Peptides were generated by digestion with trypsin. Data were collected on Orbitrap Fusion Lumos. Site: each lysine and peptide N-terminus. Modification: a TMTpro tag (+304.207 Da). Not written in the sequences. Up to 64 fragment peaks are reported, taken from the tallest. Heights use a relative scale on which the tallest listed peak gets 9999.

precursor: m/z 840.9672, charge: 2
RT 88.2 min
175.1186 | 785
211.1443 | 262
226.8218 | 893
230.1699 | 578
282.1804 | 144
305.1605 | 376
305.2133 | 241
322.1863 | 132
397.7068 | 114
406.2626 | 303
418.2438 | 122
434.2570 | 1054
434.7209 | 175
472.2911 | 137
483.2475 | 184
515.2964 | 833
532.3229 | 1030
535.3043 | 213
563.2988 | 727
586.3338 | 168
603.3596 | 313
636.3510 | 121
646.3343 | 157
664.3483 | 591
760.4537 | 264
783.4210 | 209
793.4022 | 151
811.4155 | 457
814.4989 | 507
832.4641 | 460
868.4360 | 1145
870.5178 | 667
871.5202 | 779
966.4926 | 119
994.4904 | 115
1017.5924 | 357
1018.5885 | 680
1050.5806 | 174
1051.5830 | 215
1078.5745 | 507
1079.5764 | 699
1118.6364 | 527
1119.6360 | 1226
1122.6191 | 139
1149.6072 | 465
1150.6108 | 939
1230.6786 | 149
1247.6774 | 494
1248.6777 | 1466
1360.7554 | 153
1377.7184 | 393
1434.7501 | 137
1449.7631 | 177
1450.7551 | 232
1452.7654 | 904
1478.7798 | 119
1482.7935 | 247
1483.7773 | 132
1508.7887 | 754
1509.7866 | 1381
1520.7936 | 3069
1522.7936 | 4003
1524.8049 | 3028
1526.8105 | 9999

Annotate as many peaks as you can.
y1 (175.1186) | int PLA (282.1804) | y2-17 (305.1605) | whole tag (305.2133) | y2 (322.1863) | a1 (406.2626) | y3-17 (418.2438) | b1 (434.2570) | y4-17 (515.2964) | y4 (532.3229) | a2 (535.3043) | b2 (563.2988) | y5-17 (586.3338) | y5 (603.3596) | a3 (636.3510) | b3-18 (646.3343) | b3 (664.3483) | a4 (783.4210) | b4-18 (793.4022) | b4 (811.4155) | b5 (868.4360) | y8 (870.5178) | y9 (1017.5924) | a7 (1050.5806) | a7+i (1051.5830) | b7 (1078.5745) | y10 (1118.6364) | b8 (1149.6072) | y11 (1247.6774)

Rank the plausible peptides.
1) EETFGPLAPLFR, confident, 99%